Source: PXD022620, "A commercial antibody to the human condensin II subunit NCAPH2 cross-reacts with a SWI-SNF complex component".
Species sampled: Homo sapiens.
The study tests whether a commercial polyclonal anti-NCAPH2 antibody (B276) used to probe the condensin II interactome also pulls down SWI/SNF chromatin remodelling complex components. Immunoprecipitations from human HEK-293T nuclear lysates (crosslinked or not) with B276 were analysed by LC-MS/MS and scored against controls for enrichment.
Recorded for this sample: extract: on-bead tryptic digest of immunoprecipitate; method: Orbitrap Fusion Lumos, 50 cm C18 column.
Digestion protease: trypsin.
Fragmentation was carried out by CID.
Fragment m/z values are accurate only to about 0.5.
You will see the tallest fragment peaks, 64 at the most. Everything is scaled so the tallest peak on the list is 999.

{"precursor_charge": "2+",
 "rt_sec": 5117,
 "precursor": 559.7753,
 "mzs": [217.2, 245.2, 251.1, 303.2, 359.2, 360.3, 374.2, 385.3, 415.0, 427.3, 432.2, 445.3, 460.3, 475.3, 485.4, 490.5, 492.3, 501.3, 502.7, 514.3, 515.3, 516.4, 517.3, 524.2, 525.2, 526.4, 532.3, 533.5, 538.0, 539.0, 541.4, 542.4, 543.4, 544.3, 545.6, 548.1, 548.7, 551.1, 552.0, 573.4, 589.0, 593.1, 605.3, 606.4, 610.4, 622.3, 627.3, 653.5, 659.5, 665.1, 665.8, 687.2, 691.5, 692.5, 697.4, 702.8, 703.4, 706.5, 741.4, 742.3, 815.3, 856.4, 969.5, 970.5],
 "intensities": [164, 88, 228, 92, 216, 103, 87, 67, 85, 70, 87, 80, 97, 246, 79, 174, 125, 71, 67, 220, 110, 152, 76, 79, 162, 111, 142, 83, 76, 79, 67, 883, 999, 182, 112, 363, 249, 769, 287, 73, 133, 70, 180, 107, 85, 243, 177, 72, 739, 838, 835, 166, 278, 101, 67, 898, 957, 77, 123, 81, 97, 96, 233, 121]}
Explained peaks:
| m/z | ion |
|---|---|
| 245.2 | y2-H2O |
| 385.3 | b4 |
| 475.3 | y4-NH3 |
| 492.3 | y4 |
| 514.3 | b5 |
| 551.1 | precursor-H2O^2+ |
| 605.3 | y5 |
| 627.3 | b6 |
| 741.4 | b7 |
| 856.4 | b8 |
| 969.5 | b9 |
| 970.5 | b9 isotope |
Possible identities:
#1 ALEAELNDLM, probability 0.90
Mods: none; Calculated mass: 1117.5325 Da; Precursor mass error: +3.1 ppm; Explained intensity: 17%; Bonds covered: 6 of 9; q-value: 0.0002; Observed mass: 1117.536 Da